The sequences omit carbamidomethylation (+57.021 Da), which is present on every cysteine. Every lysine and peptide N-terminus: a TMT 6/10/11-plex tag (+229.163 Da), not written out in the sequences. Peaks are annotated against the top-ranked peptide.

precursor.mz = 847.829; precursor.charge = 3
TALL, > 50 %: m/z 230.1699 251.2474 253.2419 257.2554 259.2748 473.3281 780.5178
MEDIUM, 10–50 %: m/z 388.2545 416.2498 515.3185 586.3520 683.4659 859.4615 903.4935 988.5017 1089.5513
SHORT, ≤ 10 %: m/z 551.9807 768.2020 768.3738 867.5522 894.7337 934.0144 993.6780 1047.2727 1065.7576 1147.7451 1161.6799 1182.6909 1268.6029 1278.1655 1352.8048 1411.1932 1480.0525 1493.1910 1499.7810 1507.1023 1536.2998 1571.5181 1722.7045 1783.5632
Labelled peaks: y(2) +PK 473.3281; y(4) +PI 683.4659; y(5) +P 780.5178; y(6) +S 867.5522; b(1) +W 416.2498; b(2) +V 515.3185; b(3) +A 586.3520; b(5) +WS 859.4615; b(6) +E 988.5017; b(7) +T 1089.5513; a(1) 388.2545; whole tag 230.1699
Putative IDs:
1) WVAWSETIKDSPPIPK (confidence 99%)
Elemental formula: C112[13C]12H192N23[15N]3O30 | Calculated monoisotopic mass: 2540.4611 Da | Bonds covered: 10 of 15

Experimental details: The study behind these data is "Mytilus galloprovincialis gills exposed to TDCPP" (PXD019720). This one is from Mytilus galloprovincialis. Sample conditions: run type: fraction series; material: gills; mixed conditions: control, solvent control (acetone) and TDCPP 10 µg/L at 7 and 28 days; extract: high pH reversed-phase peptide fraction; fraction: fraction 7. The peptides result from digestion with trypsin. The instrument in this experiment was LTQ Orbitrap Elite.